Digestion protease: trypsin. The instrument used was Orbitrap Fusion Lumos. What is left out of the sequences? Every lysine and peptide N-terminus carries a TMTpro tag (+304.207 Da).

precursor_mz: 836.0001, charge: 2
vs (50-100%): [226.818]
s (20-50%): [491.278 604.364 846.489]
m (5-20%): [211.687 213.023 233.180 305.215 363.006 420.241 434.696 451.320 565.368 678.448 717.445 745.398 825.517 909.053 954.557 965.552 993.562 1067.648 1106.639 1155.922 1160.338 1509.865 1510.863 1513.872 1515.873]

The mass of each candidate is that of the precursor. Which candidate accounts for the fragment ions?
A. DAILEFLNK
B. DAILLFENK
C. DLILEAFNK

Best fit: A
Counting the matched b and y ions gives 13 for A, 9 for B and 4 for C.

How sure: very high
What each peak is:
451.320: y1
565.368: y2
678.448: y3
825.517: y4
954.557: y5
1067.648: y6
420.241: b1
491.278: b2
604.364: b3
717.445: b4
846.489: b5
993.562: b6
1106.639: b7
305.215: cleaved tag